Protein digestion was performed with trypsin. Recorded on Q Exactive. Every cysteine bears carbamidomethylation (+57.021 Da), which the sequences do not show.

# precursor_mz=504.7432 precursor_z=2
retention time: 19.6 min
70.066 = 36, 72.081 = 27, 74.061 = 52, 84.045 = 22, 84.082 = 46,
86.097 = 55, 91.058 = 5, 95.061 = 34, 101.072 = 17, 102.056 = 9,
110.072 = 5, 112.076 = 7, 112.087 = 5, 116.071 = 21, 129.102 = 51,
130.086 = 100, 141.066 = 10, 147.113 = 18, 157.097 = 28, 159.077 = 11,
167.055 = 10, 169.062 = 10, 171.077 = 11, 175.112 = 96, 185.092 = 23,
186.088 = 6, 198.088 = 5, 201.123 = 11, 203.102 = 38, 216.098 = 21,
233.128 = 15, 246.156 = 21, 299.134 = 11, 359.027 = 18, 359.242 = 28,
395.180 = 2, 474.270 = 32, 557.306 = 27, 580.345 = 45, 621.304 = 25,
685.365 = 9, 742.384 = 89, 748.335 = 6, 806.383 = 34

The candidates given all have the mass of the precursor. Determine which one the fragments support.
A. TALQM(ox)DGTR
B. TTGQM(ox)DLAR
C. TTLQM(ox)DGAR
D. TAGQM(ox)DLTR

B, sequence TTGQM(ox)DLAR. For the b and y ions, the match counts are 0 for A, 6 for B, 3 for C and 0 for D.

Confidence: 99%
Ion assignments:
a1	74.061
imm Q-NH3	84.045
imm L/I	86.097
imm Q	101.072
imm R-NH3	112.087
b2-H2O	185.092
b2	203.102
y2	246.156
y3	359.242
y7-NH3++	395.180
y4	474.270
y5-CH4SO	557.306
y5	621.304
y6-CH4SO	685.365
y7-CH4SO	742.384
y7	806.383